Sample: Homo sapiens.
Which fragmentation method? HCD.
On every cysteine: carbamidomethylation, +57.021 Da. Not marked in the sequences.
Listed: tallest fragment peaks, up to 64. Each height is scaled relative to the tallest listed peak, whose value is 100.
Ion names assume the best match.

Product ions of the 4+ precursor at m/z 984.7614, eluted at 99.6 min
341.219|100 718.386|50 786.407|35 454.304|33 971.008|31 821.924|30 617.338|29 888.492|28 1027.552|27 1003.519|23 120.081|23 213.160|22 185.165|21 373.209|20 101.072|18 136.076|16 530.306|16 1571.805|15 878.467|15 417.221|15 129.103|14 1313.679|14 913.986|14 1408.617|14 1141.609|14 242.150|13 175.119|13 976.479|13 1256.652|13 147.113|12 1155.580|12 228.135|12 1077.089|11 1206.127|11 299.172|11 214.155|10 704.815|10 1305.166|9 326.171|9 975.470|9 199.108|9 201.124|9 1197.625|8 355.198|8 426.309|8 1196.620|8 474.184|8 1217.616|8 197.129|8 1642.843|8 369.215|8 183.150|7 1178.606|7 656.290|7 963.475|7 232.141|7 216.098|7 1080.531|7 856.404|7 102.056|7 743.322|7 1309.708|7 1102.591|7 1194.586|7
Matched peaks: y(1) = 175.119 | y(2) = 232.141 | y(4) = 417.221 | y(5) = 530.306 | y(6) = 617.338 | y(7) = 718.386 | y(9) = 888.492 | y(10) = 1003.519 | y(11) = 1102.591 | y(12) = 1217.616 | y(15) = 1571.805 | y(15)^2+ = 786.407 | y(16) = 1642.843 | y(16)^2+ = 821.924 | y(17)^2+ = 878.467 | y(18)^2+ = 913.986 | y(19)^2+ = 971.008 | y(20)^2+ = 1027.552 | y(21)^2+ = 1077.089 | y(22)^2+ = 1141.609 | y(23)^2+ = 1206.127 | y(24)^2+ = 1256.652 | y(25)^2+ = 1313.679 | b(2) = 213.160 | b(3) = 341.219 | b(4) = 454.304 | b(11) = 1196.620 | b(12) = 1309.708 | y(25)-NH3^2+ = 1305.166 | b(11)-H2O = 1178.606 | a(2) = 185.165 | a(4) = 426.309 | internal SI = 201.124 | internal QL-CO = 214.155 | internal NT = 216.098 | internal VQ = 228.135 | internal QL = 242.150 | internal INA = 299.172 | internal PLD = 326.171 | internal PEK = 355.198 | internal NTEE = 474.184 | internal PLDSEN = 656.290 | imm. Q = 101.072 | imm. E = 102.056 | b(11) iso1 = 1197.625
Plausible peptides:
* LVQLPLDSENSINTEEVINAIAPEKDVDGLTSINAGR picked at isotope +1 (prob. 90%)
Chemical formula: C168H280N46O62
Calculated monoisotopic mass: 3934.0171 Da
Measured neutral mass: 3935.016 Da (M+1 peak)
Order not shown by the fragments: L1-V2, P5-S11, P23-K25, G29-L30, N34-A35